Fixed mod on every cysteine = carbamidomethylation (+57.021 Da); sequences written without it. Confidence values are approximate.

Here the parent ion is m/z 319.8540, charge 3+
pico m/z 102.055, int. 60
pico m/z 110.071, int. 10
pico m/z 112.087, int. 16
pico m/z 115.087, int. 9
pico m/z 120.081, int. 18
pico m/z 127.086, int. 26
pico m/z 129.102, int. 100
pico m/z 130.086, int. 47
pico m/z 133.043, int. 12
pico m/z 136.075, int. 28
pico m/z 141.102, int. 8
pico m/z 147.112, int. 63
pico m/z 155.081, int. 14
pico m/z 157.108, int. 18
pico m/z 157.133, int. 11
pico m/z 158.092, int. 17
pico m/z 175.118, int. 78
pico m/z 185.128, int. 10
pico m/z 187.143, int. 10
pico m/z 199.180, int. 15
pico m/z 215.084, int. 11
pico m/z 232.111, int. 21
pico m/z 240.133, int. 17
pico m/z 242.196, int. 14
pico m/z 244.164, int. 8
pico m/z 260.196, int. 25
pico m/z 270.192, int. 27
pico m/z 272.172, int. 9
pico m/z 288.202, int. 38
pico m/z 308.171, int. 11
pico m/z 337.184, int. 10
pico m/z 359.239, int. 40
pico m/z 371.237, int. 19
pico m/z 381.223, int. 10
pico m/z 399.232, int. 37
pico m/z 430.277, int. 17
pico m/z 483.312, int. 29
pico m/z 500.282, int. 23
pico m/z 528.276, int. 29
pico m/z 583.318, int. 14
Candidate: RLEEAALR - very strong
Chemical formula: C40H72N14O13
Bonds covered: 6 of 7
Observed mass: 956.540 Da
Order taken from the database: R1-L2
Peaks accounted for: y1 = 175.118; y2 = 288.202; y3 = 359.239; y4 = 430.277; b2 = 270.192; b3 = 399.232; b4 = 528.276; y1-H2O = 157.108; y1-NH3 = 158.092; b2-NH3²⁺ = 127.086; b3-H2O = 381.223; a2 = 242.196; a3 = 371.237; a4 = 500.282; imm(E) = 102.055; imm(R-NH3) = 112.087

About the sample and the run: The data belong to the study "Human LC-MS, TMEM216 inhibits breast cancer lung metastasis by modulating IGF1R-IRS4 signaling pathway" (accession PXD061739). The sample is from Homo sapiens. Recorded for this sample: strain: 293FT; material: cells; genotype: Flag-TMEM216 expression; treatment: Flag pull-down, bait TMEM216; extract: anti-Flag affinity eluate, SDS-PAGE gel band. For digestion, trypsin was used. Mass spectrometer Q Exactive, fragmentation HCD.